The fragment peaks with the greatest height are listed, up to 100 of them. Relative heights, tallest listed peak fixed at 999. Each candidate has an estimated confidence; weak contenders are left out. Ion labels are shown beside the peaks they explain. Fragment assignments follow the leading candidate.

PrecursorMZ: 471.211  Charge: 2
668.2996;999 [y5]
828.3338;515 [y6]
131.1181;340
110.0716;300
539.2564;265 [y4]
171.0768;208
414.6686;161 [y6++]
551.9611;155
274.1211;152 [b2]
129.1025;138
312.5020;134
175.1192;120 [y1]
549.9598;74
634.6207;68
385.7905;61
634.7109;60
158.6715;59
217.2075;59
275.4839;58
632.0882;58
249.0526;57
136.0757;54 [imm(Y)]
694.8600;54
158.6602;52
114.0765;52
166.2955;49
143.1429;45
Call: LC(+57.02)ESYNR - 95%
Mods: carbamidomethylation on C2
Elemental formula: C38H60N12O14S
Calculated monoisotopic mass: 940.4073 Da
Backbone bonds with an ion: 4 of 6
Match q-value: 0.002
Protein: GDP-L-fucose synthase (fcl, P32055)
Position in protein: 146-152
Protein's organism: Escherichia coli
Neutral mass: 940.407 Da
Order taken from the database: S4-N6

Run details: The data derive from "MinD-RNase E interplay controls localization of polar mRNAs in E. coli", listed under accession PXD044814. The sample analysed here came from Escherichia coli. Minicells purified and lysed; anti-GFP pull-down of MS2-GFP-bound mRNA-protein complexes; on-bead trypsin digestion, C18 stage tips; nano-UPLC (Easy-nLC1000) 240-min gradient on Q Exactive Plus, HCD; MaxQuant/Perseus analysis. Sample details: strain: chi1488 (minicell-producing); material: minicells (cell poles); extract: anti-GFP pull-down of MS2-GFP-bound RNA, on-bead tryptic digest. Protease: trypsin. Measured on Q Exactive Plus. Note that fragments of known charge are reported as if singly charged.